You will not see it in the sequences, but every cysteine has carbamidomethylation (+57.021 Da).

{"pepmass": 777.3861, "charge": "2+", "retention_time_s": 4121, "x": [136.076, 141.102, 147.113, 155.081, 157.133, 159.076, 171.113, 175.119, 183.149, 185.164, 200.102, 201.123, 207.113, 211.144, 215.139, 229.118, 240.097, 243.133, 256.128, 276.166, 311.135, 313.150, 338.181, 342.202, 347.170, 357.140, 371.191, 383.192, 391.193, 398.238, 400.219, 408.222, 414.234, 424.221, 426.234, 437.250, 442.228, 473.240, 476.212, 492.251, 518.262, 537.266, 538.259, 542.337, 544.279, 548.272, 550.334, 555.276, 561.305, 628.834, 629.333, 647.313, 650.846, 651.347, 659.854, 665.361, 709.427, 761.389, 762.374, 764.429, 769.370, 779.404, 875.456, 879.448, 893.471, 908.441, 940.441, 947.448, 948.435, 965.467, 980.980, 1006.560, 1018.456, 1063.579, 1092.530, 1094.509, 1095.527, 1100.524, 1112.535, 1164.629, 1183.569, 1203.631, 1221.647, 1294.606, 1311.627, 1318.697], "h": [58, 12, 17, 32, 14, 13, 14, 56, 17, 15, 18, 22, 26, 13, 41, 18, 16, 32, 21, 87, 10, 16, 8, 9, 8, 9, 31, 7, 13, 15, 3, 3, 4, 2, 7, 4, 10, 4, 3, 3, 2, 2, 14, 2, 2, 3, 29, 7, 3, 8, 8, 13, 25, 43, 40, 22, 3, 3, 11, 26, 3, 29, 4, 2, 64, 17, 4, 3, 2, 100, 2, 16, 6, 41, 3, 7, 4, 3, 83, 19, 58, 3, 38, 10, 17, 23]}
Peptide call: LEQAFGEQLFDTR
Est. probability: 99%
Mods: none
Elemental formula: C69H104N18O23
Theoretical neutral mass: 1552.7522 Da
Mass error: +3.5 ppm
Explained intensity: 46%
Cleavages seen: 11 of 12
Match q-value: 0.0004
Neutral mass: 1552.758 Da
Ion assignments:
175.119,y1
200.102,internal-QA
215.139,a2
243.133,b2
276.166,y2
347.170,internal-QAF
371.191,b3
391.193,y3
414.234,a4
424.221,b4-H2O
442.228,b4
476.212,internal-EQAF
518.262,internal-EQLF
538.259,y4
647.313,y11-H2O++
651.347,y5
761.389,y6-H2O
762.374,y6-NH3
779.404,y6
908.441,y7
947.448,y8-H2O
948.435,y8-NH3
965.467,y8
1112.535,y9
1183.569,y10
1294.606,y11-NH3
1311.627,y11
Probable co-eluting peptide: YAPGTGIEVDLVYR (2+, m/z 776.91): y2 338.181, y3 437.250, y4 550.334, y5 665.361, y6 764.429, y7 893.471, y8 1006.560, y9 1063.579, y10 1164.629, y11 1221.647, y12 1318.697

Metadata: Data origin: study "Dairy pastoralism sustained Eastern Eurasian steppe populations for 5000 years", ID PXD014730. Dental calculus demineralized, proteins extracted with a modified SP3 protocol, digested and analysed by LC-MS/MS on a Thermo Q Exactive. Experimental condition: organism: Homo sapiens (ancient); material: dental calculus; extract: demineralized, SP3 protein extraction. Enzyme used for proteolysis: trypsin. Source instrument: Q Exactive.